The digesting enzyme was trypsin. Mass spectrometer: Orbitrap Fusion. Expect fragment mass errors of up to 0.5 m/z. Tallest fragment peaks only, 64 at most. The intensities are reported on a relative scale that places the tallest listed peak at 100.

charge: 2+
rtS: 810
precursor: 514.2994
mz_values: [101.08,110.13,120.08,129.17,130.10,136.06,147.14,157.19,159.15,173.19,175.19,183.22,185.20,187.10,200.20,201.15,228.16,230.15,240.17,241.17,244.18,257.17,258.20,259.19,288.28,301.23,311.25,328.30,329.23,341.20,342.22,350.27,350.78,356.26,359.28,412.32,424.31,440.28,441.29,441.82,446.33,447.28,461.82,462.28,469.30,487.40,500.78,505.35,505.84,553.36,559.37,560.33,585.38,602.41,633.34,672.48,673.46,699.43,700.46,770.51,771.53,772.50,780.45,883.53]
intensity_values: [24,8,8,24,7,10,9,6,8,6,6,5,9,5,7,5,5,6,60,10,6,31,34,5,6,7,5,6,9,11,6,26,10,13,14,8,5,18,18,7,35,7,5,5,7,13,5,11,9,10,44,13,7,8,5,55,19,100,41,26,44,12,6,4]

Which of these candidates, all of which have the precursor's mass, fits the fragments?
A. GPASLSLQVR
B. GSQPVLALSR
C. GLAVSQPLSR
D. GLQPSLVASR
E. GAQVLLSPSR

Answer: E (GAQVLLSPSR).

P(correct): 99%
Annotation: y1 175.19, y3 359.28, y4 446.33, y5 559.37, y6 672.48, y7 771.53, b2 129.17, b3 257.17, b4 356.26, b5 469.30, y1-H2O 157.19, y2-H2O 244.18, y3-H2O 341.20, b3-NH3 240.17, a2 101.08, a4 328.30, precursor-H2O²⁺ 505.35, y4 13C 447.28, y5 13C 560.33, y6 13C 673.46, y7 13C 772.50